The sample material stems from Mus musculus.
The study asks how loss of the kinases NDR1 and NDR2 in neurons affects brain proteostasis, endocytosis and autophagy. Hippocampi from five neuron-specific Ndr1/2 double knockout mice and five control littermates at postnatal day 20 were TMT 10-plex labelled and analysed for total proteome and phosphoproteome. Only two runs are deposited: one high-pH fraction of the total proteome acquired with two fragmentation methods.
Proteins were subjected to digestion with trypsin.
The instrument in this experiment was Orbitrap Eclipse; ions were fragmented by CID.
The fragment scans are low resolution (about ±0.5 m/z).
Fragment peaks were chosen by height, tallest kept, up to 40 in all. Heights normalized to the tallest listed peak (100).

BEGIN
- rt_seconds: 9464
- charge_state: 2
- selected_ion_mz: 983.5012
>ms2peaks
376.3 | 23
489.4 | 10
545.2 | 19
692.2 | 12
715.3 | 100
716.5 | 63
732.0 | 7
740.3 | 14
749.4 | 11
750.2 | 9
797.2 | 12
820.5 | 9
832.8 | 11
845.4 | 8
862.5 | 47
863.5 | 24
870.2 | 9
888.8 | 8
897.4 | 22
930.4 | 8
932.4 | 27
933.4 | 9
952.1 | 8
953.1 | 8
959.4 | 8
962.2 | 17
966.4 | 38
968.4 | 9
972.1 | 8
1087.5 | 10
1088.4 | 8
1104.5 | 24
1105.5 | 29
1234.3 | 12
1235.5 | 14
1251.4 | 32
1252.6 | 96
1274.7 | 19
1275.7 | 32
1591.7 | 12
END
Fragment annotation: y1 +K[+229.1629] = 376.3, y2 +L = 489.4, y4 +PE = 715.3, y5 +F = 862.5, y9 = 1274.7, y11(2+) +GF = 740.3, y12(2+) +N = 797.2, y13(2+) +A = 832.8, y14(2+) +E = 897.4, b5 = 545.2, b6 +F = 692.2, b7 +G = 749.4, b11 = 1251.4, y6-NH3 = 959.4, b7-NH3 = 732.0, b9-H2O = 972.1, b8-NH3 or y5-NH3 = 845.4, y7-NH3 or b10-NH3 = 1087.5, y7 or b10 = 1104.5, y5 isotope = 863.5
Call: [+42.0106]-MEANGFGLQNFPELK[+229.1629]
Posterior probability: 99%
Modifications: acetylation on the N-terminus and a TMT 6/10/11-plex tag on K15
Monoisotopic mass: 1964.9869 Da
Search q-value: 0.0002
Taxon: Mus musculus
Observed mass: 1964.988 Da
Stretches of unproven order: L8-N10, P12-E13